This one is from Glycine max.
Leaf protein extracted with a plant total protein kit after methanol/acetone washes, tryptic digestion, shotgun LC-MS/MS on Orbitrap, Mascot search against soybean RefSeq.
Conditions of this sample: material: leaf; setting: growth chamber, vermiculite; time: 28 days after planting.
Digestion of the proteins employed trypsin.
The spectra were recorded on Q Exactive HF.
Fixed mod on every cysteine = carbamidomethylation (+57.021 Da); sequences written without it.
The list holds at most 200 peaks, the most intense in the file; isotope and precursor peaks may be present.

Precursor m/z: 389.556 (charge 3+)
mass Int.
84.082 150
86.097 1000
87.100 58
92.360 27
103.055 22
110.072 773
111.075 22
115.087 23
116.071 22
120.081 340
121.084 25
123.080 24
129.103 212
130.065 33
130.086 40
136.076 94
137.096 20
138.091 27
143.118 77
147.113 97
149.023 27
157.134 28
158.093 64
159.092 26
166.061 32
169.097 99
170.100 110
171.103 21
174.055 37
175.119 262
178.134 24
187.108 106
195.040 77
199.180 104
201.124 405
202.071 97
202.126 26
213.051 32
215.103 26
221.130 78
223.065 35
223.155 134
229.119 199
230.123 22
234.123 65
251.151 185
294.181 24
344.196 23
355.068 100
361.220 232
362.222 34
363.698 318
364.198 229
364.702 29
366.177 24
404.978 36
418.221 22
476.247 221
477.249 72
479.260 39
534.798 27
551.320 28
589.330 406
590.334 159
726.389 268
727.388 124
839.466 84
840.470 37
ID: VDLLHLDSVR, probability 0.99
Elemental formula: C51H87N15O16
Share of listed intensity explained: 70%
Bonds covered: 7 of 9
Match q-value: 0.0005
Neutral mass: 1165.646 Da
Order not fixed by the main ion series: V1-D2, S8-V9
Matched peaks: 86.097 Imm-L/I, 87.100 Imm-L/I isotope, 110.072 Imm-H, 111.075 Imm-H isotope, 158.093 y1-NH3+, 175.119 y1+, 187.108 a2+, 201.124 internal-DL-CO, 202.126 internal-DL-CO isotope, 215.103 b2+, 223.155 internal-LH-CO, 229.119 internal-DL, 230.123 internal-DL isotope, 251.151 internal-LH, 344.196 y3-NH3+, 361.220 y3+, 362.222 y3+ isotope, 363.698 y6++, 364.198 y6++ isotope, 364.702 y6++ 2nd isotope, 366.177 internal-HLD, 476.247 y4+, 477.249 y4+ isotope, 479.260 internal-DLLH, 589.330 y5+, 590.334 y5+ isotope, 726.389 y6+, 727.388 y6+ isotope, 839.466 y7+, 840.470 y7+ isotope